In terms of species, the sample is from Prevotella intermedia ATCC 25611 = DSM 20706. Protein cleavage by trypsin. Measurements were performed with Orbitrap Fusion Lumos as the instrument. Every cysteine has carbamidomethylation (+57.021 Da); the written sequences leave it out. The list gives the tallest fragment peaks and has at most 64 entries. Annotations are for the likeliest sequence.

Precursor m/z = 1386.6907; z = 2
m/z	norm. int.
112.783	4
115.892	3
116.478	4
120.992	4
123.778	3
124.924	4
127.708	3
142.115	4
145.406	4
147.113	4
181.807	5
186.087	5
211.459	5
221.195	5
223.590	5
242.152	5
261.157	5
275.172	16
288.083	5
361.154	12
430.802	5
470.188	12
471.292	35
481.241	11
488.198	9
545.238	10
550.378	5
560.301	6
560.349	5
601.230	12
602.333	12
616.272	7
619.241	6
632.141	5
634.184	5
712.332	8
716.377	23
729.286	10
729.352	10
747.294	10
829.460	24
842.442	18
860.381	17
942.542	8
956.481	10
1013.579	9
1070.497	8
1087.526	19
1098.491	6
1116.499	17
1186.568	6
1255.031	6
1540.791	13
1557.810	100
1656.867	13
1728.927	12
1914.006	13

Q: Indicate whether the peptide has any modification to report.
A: Yes. The peptide carries the following: deamidation on N1.

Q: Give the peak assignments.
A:
- y1 +K, 147.113
- y3 +GA, 275.172
- y5 +PV, 471.292
- y6 +M, 602.333
- y7 +N, 716.377
- y8 +L, 829.460
- y9 +L, 942.542
- y10 +A, 1013.579
- y15, 1557.810
- y16 +V, 1656.867
- b3 +N(+0.98)DG, 288.083
- b5 +VT, 488.198
- b6 +M, 619.241
- b7 +Q, 747.294
- b8 +I, 860.381
- b11 +GQA, 1116.499
- y15-NH3, 1540.791
- b5-H2O, 470.188
- b6-H2O, 601.230
- b7-H2O, 729.286
- b11-H2O, 1098.491
- int(GQ), 186.087
- int(QI), 242.152
- int(TMQ), 361.154
- int(PGFNE), 545.238
- int(PGFNEA), 616.272

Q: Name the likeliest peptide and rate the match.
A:
1) N(+0.98)DGVTMQIGQAVPGFNEALLNMPVGAK, probability 0.98

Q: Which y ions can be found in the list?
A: y1, y3, y5, y6, y7, y8, y9, y10, y15 and y16.

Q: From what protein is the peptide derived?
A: Peptidyl-prolyl cis-trans isomerase (CUC04_07050, A0A2G9IHC6), residues 223 to 249 (shared; other genes: 7).

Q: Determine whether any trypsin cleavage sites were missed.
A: The peptide contains none.

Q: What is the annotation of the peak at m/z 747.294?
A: That's b7 at m/z 747.294, in other words the first 7 residues (NDGVTMQ), charge 1+.